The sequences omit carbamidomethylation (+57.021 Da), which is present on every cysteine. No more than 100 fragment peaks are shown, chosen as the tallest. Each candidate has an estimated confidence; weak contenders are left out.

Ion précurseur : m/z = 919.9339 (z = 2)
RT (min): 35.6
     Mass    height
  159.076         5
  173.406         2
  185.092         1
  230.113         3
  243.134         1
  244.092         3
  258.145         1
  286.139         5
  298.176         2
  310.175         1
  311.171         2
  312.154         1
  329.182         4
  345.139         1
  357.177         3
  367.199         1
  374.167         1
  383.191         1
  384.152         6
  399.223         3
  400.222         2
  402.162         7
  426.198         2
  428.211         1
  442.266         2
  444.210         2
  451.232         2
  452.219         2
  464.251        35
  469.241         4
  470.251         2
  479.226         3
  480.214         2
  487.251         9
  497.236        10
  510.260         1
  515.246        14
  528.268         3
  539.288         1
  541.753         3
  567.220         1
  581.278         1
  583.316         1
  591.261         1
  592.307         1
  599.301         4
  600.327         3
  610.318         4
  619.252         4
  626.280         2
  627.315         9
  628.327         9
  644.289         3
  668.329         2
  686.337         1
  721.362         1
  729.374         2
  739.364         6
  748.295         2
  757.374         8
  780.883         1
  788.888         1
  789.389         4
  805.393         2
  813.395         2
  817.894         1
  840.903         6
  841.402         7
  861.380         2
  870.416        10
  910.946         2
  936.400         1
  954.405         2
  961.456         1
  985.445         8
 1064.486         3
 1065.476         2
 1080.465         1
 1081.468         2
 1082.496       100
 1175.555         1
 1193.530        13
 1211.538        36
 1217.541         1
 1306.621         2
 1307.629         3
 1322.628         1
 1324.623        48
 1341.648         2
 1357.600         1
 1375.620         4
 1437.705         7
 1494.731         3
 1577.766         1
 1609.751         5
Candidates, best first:
* SAAN[+0.9840]GIIEPN[+0.9840]GWYPGYK | 99%
Mods: deamidation on N4 and deamidation on N10
Elemental formula: C85H119N19O27
Monoisotopic mass: 1837.8523 Da
Error: +0.5 ppm
Share of listed intensity explained: 81%
Bonds covered: 14 of 16
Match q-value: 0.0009
Source protein: Leucine-binding protein domain-containing protein (FEAC_09740, A0A0D8FYA6)
Protein positions: 298-314
Protein's organism: Ferrimicrobium acidiphilum
Observed mass: 1837.853 Da
Residues the ladder does not order: S1-A2, Y16-K17
Explained peaks:
310.175 → y2
367.199 → y3
464.251 → y4
627.315 → y5
813.395 → y6
870.416 → y7
985.445 → y8
1082.496 → y9
541.753 → y9 2+
1211.538 → y10
1324.623 → y11
1437.705 → y12
1494.731 → y13
1609.751 → y14
840.903 → y15 2+
159.076 → b2
230.113 → b3
345.139 → b4
402.162 → b5
515.246 → b6
628.327 → b7
757.374 → b8
1375.620 → b13
1065.476 → y9-NH3
1193.530 → y10-H2O
1306.621 → y11-H2O
384.152 → b5-H2O
497.236 → b6-H2O
610.318 → b7-H2O
739.364 → b8-H2O
1357.600 → b13-H2O
374.167 → a5
487.251 → a6
729.374 → a8
243.134 → internal IE
244.092 → internal AN[+0.9840]G
286.139 → internal N[+0.9840]GI
357.177 → internal AN[+0.9840]GI
399.223 → internal N[+0.9840]GII
619.252 → internal PN[+0.9840]GWY
841.402 → y15 2+ isotope
1307.629 → y11-H2O isotope

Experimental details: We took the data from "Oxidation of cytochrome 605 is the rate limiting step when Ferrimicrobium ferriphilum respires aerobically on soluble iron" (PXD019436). Taxonomy: Ferrimicrobium acidiphilum DSM 19497. Experimental condition: strain: DSM 19497; material: cells. Digestion enzyme: trypsin. Spectra were recorded on Orbitrap Fusion using HCD fragmentation.